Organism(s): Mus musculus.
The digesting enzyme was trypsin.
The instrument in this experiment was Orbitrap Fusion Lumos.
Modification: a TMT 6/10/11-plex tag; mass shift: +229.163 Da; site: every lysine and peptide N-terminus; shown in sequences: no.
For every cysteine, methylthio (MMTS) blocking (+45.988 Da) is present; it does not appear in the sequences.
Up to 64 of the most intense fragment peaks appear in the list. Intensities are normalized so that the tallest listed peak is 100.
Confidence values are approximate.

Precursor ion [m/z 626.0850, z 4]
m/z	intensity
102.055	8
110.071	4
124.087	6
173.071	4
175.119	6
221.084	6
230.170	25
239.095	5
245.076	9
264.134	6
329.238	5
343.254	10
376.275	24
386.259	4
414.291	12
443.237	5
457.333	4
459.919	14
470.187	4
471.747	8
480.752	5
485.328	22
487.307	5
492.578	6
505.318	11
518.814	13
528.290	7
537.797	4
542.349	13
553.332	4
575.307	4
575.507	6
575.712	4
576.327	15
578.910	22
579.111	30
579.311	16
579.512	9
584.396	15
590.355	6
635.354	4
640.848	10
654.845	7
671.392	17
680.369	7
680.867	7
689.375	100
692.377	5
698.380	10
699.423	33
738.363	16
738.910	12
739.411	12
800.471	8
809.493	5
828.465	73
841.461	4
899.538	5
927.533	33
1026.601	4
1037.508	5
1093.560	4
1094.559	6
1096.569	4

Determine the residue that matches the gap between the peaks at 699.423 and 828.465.
They sit 129.042 apart, and that matches glutamate (E) (residue mass 129.043).

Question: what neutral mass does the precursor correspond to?
A neutral mass of 2500.311 Da follows from (m/z − 1.00728) × 4.

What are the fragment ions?
ion	m/z
y1 +R	175.119
y10 2+	738.363
y10 3+	492.578
b1 +V	329.238
b2 +G	386.259
b3 +V	485.328
b4 +V	584.396
b5 +D	699.423
b6 +E	828.465
b7 +V	927.533
b8 +V	1026.601
y5-H3PO4	809.493
y7-H3PO4 2+	518.814
y8-H3PO4 2+	576.327
y9-H3PO4 2+	640.848
y10-H3PO4 2+	689.375
y11-H3PO4 2+	738.910
a3	457.333
a6	800.471
a7	899.538
internal DE	245.076
internal PEDQ	470.187
immonium E	102.055
immonium H	110.071
cleaved tag	230.170
y11-H3PO4 2+ M+1	739.411

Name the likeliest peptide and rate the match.
VGVVDEVVPEDQVHS(ph)KAR
How sure: near certain

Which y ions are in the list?
y1 and y10.

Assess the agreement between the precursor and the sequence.
Error in ppm: +0.7 (calculated m/z 626.0846).

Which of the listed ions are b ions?
b1, b2, b3, b4, b5, b6, b7 and b8.

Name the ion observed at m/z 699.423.
m/z 699.423 corresponds to b5, i.e. the first 5 residues (VGVVD), charge 1+.